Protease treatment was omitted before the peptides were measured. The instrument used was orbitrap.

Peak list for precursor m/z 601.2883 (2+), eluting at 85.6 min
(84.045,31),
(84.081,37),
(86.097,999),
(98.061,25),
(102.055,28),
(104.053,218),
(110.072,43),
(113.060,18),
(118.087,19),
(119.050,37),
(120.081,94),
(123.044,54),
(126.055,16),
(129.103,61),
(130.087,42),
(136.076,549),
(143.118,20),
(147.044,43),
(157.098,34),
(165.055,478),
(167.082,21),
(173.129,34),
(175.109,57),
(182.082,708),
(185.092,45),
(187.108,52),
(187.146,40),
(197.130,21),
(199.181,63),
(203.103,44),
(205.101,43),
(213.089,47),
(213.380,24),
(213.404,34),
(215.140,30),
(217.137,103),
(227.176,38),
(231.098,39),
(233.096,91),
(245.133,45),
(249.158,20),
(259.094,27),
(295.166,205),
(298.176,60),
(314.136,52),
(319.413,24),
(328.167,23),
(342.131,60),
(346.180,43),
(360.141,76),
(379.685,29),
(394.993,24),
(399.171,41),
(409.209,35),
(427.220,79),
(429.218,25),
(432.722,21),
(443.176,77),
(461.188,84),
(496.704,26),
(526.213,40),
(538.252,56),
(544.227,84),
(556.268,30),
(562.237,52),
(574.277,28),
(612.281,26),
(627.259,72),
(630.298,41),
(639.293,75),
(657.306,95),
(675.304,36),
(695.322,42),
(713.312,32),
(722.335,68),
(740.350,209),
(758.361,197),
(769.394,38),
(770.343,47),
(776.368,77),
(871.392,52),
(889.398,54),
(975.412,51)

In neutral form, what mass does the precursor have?
That works out to 1200.562 Da: (m/z − 1.00728) × 2.

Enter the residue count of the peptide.
The peptide has 10 residues.

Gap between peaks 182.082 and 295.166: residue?
The peaks are 113.084 apart, matching leucine or isoleucine (L/I) with residue mass 113.084.

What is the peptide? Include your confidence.
TTEETLTMLY
Est. probability: 99%

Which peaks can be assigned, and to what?
84.045 immonium E-H2O | 86.097 immonium L/I | 102.055 immonium E | 104.053 immonium M | 136.076 immonium Y | 175.109 a2 | 182.082 y1 | 185.092 b2-H2O | 187.146 internal-TL-CO | 197.130 internal-TL-H2O | 203.103 b2 | 205.101 internal-TM-CO | 213.089 internal-TE-H2O | 215.140 internal-TL | 217.137 internal-ML-CO | 231.098 internal-TE | 233.096 internal-TM | 245.133 internal-ML | 259.094 internal-EE | 295.166 y2 | 314.136 b3-H2O | 328.167 internal-LTM-H2O | 342.131 internal-TEE-H2O | 346.180 internal-LTM | 360.141 internal-TEE | 443.176 b4-H2O | 461.188 b4 | 544.227 b5-H2O | 562.237 b5 | 657.306 b6-H2O | 758.361 b7-H2O | 776.368 b7 | 889.398 b8-H2O

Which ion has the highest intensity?
The peak at m/z 86.097 is assigned to immonium L/I, which represents the immonium ion of leucine or isoleucine.

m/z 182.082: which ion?
Ion y1 is the peak at m/z 182.082: the last residue (Y), charge 1+.

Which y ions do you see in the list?
y1 and y2.